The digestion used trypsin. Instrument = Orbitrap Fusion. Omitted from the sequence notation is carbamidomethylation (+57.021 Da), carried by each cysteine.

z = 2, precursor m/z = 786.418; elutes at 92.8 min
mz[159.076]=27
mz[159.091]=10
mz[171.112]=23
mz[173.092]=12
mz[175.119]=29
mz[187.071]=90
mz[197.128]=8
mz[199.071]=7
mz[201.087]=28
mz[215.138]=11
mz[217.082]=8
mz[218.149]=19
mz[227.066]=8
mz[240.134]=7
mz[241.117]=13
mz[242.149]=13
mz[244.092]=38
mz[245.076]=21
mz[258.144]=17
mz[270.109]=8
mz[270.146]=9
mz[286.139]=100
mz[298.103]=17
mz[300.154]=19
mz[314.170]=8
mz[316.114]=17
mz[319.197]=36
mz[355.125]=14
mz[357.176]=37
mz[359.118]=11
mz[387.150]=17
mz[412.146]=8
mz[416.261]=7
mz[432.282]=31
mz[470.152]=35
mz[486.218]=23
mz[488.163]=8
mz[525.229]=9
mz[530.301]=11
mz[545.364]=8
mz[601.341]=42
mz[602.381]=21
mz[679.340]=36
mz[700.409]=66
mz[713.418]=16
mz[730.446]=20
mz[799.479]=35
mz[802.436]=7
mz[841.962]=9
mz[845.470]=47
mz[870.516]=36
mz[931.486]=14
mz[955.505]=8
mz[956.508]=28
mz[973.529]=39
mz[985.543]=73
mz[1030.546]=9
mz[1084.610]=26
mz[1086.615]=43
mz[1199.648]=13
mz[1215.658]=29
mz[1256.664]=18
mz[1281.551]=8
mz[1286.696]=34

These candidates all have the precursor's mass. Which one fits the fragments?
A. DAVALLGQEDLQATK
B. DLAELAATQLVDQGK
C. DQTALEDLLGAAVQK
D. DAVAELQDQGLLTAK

Option: D; peptide: DAVAELQDQGLLTAK. How many b and y ions does each candidate match? 6 for A, 2 for B, 1 for C and 15 for D.

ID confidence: high
Annotation: 159.076 a2, 171.112 internal AV, 173.092 internal TA, 187.071 b2, 197.128 internal LT-18, 201.087 internal AE, 215.138 internal LT, 218.149 y2, 242.149 internal LQ, 244.092 internal QD, 258.144 a3, 286.139 b3, 300.154 internal VAE, 314.170 internal AEL, 319.197 y3, 357.176 b4, 432.282 y4, 486.218 b5, 545.364 y5, 602.381 y6, 713.418 y7-17, 730.446 y7, 845.470 y8, 956.508 y9-17, 973.529 y9, 1086.615 y10, 1215.658 y11, 1286.696 y12